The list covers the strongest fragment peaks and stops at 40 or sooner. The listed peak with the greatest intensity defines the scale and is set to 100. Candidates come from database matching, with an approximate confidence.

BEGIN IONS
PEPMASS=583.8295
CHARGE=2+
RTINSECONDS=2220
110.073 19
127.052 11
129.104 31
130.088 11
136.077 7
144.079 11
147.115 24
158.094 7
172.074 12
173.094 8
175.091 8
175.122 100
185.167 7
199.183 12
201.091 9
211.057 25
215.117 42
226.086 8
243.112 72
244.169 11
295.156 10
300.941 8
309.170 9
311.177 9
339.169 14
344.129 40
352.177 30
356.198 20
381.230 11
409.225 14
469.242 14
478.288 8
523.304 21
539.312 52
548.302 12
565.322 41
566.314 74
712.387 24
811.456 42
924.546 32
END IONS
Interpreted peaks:
110.073	H immonium
129.104	y1-H2O+
130.088	y1-NH3+
144.079	a1+
147.115	y1+
172.074	b1+
215.117	a2+
226.086	b2-NH3+
243.112	b2+
244.169	y2+
339.169	b3-NH3+
356.198	b3+
381.230	y3+
478.288	y4+
565.322	y5+
712.387	y6+
811.456	y7+
924.546	y8+
Suggested sequence: (cam)-NAIVFSPHPK 70%
Measured neutral mass: 1165.644 Da

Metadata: Recorded for this sample: material: bacterial cells; medium: meat simulation medium; time: exponential growth phase. Digestion of the proteins employed trypsin. The instrument in this experiment was Q Exactive HF-X; ions were fragmented by HCD.